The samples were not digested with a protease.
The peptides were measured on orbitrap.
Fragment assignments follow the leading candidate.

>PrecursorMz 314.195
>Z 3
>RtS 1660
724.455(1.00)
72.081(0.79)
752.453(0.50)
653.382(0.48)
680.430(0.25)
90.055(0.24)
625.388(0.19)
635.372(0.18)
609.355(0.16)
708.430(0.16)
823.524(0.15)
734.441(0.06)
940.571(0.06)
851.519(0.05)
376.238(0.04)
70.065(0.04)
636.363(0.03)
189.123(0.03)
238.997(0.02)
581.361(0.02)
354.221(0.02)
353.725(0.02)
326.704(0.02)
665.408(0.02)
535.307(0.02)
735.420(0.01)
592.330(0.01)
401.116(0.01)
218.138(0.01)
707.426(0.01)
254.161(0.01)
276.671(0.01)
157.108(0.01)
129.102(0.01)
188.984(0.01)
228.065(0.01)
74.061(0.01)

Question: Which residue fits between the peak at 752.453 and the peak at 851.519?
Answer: They sit 99.066 apart, and that matches valine (V) (residue mass 99.068).

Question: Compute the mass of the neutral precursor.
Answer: That works out to 939.563 Da: (m/z − 1.00728) × 3.

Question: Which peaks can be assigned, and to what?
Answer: y1 +A = 90.06; y2 +V = 189.12; b2 +RP = 254.16; b5++ +RAA = 276.67; b6 +T = 653.38; b7 +V = 752.45; b8 +V = 851.52; b5-NH3 = 535.31; b6-H2O = 635.37; b6-NH3 = 636.36; b7-H2O = 734.44; b7-NH3 = 735.42; a6 = 625.39; a7 = 724.46; a8 = 823.52; p = 940.57; imm P = 70.07; imm V = 72.08; imm T = 74.06

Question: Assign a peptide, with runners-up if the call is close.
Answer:
* RPRAATVVA, confident

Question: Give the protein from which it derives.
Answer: cAMP-dependent protein kinase type I-beta regulatory subunit (PRKAR1B, P31321), residues 333 to 341; number of other genes with the same peptide: 1.

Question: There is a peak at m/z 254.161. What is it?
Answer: m/z 254.161 = b2; the first 2 residues (RP), charge 1+.

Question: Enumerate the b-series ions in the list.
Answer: b2, b5, b6, b7 and b8.